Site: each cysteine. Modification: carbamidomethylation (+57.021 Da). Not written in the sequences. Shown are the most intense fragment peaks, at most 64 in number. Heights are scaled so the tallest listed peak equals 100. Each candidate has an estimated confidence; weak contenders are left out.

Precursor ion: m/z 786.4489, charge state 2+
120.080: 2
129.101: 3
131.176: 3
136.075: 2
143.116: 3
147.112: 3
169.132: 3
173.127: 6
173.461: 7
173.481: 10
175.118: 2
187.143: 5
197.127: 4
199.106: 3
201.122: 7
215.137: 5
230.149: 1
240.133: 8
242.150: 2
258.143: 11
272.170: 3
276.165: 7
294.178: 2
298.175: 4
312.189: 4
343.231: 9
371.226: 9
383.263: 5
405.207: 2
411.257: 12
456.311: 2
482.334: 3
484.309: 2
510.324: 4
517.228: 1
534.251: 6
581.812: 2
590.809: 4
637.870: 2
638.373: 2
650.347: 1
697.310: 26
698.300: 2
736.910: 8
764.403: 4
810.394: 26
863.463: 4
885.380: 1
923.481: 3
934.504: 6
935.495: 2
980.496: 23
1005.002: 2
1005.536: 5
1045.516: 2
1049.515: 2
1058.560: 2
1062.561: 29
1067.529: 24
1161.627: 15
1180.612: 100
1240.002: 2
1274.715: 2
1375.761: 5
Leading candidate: VPTLVGAAVNYSKPR
Confidence in the match: 99%
Other possibilities: n/a
Modifications: none | Calculated monoisotopic mass: 1570.8831 Da | Precursor error: +0.1 ppm | Intensity explained: 29% | Bond coverage: 11 of 14 | Protein: ATP synthase subunit g (H4Q32_002943, A0ABQ8MPQ5) | Location: 12-26 | Observed mass: 1570.883 Da | Residues whose order the peaks leave open: N10-K13
What each peak is:
mz,ion
175.118,y1
272.170,y2
764.403,y6
863.463,y7
934.504,y8
1005.536,y9
1062.561,y10
1161.627,y11
1274.715,y12
1375.761,y13
736.910,y14²⁺
197.127,b2
298.175,b3
411.257,b4
510.324,b5
169.132,a2
383.263,a4
482.334,a5
242.150,internal AAV
294.178,internal PTL-H2O
312.189,internal PTL
371.226,internal TLVG
136.075,imm Y

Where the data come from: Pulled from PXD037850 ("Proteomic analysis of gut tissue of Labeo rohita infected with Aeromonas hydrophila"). Species: Labeo rohita. Sample conditions: material: intestine tissue; treatment: vehicle (PBS injection); time: 48 hours post infection. The digestion used trypsin. Spectra from Orbitrap Fusion, fragmentation method HCD.